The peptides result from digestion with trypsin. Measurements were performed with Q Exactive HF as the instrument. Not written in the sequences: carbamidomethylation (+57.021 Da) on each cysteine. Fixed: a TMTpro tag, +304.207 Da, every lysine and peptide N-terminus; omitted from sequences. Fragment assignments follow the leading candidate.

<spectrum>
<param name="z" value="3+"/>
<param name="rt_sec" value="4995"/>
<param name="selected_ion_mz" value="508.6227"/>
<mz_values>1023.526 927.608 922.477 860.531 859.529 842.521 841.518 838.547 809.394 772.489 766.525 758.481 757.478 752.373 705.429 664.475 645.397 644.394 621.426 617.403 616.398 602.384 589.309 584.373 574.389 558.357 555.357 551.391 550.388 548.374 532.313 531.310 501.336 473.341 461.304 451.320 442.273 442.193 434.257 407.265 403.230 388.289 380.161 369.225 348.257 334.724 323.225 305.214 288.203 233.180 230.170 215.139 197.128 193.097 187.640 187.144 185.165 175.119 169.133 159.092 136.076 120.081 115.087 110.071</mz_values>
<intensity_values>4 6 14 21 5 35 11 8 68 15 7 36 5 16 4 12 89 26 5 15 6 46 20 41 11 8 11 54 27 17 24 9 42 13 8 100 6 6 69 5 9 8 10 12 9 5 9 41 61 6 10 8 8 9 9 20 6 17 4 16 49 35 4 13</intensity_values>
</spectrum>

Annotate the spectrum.
136.076 is imm Y, 159.092 is imm W, 175.119 is y1, 288.203 is y2, 305.214 is cleaved tag, 403.230 is y3, 473.341 is a2, 501.336 is b2, 574.389 is a3, 584.373 is b3-H2O, 589.309 is y4, 602.384 is b3, 752.373 is y5, 772.489 is b5, 809.394 is y6, 922.477 is y7, 1023.526 is y8

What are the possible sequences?
* PVTLGYWDIR, 99%

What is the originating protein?
Glutathione S-transferase (Gstm6, F7F2N4), residues 2 to 11 (not unique: other genes encoding it, 1).